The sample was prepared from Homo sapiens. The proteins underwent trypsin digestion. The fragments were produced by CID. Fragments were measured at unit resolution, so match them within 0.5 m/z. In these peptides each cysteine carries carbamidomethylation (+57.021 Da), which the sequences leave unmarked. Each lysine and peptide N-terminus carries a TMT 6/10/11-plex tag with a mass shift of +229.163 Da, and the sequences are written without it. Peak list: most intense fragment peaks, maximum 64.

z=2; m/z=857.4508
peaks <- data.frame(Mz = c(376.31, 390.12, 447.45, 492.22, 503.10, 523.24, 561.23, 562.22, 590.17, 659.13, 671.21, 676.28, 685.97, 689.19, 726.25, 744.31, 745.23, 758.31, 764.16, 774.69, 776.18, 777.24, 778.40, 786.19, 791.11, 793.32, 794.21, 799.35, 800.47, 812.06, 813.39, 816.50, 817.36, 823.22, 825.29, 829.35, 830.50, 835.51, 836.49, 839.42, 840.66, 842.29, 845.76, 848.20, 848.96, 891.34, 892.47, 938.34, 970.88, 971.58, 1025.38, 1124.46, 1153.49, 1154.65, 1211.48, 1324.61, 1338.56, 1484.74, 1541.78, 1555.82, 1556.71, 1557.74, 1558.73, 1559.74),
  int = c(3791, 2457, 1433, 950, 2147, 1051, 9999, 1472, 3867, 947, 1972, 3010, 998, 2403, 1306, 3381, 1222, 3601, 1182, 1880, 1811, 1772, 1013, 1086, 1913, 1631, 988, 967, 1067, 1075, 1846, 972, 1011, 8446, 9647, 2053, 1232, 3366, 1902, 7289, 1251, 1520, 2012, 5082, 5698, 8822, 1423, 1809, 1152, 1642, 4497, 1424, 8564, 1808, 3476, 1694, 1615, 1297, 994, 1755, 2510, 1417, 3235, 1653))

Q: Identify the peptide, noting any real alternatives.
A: CLSVSDFDNAK
Conf.: 0.99

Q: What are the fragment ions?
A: 561.23 y3 | 891.34 b6 | 1153.49 b8 | 823.22 y5 | 848.20 precursor-H2O^2 | 1025.38 y7 | 590.17 b3 | 376.31 y1 | 758.31 b5-H2O | 1211.48 y9 | 676.28 y4 | 390.12 b1 | 689.19 b4 | 503.10 b2 | 671.21 b4-H2O | 776.18 b5 | 938.34 y6 | 1154.65 b8 M+1 | 1324.61 y10 | 1338.56 b10 | 1124.46 y8 | 892.47 b6 M+1

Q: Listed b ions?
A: b1, b2, b3, b4, b5, b6, b8 and b10.

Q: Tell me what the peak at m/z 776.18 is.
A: The ion at m/z 776.18 is b5, corresponding to the first 5 residues (CLSVS), charge 1+.

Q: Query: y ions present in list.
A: y1, y3, y4, y5, y6, y7, y8, y9 and y10.